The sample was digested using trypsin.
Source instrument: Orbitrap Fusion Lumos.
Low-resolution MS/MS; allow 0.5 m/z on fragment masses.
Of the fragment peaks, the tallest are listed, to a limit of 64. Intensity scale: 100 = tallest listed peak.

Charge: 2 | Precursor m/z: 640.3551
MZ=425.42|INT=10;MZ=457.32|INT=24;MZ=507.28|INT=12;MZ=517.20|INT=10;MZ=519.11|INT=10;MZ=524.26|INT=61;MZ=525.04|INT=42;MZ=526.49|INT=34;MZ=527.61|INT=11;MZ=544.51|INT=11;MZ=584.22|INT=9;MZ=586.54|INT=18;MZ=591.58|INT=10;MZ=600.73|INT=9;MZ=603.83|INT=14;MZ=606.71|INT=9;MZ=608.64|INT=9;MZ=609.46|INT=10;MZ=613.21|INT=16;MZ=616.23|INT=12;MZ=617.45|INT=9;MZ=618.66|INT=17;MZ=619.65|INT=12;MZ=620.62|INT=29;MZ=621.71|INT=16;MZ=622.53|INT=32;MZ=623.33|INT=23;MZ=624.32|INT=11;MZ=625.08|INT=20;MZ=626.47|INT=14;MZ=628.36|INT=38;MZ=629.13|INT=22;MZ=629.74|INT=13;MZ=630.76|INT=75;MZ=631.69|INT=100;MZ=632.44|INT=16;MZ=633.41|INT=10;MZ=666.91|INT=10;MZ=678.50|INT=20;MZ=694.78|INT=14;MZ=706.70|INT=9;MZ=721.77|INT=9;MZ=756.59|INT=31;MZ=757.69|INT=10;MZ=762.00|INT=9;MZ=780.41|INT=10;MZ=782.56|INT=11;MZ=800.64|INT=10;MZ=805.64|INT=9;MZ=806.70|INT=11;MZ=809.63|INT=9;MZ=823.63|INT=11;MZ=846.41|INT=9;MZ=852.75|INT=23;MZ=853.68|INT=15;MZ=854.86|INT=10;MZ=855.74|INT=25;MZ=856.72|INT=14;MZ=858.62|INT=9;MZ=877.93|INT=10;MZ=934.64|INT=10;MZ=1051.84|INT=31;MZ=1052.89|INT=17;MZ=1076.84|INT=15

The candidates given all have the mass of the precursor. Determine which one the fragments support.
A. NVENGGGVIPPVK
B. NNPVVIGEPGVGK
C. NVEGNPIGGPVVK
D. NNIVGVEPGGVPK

NNPVVIGEPGVGK, choice B.

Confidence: 99%
Assignments:
m/z 425.42: b4
m/z 457.32: y5
m/z 524.26: b5
m/z 526.49: y11(2+)
m/z 586.54: y6
m/z 620.62: b6-17
m/z 631.69: precursor-18(2+)
m/z 756.59: y8
m/z 757.69: y8 iso1
m/z 805.64: b8-18
m/z 806.70: b8-17
m/z 823.63: b8
m/z 855.74: y9
m/z 856.72: y9 iso1
m/z 1051.84: y11
m/z 1052.89: y11 iso1
m/z 1076.84: b11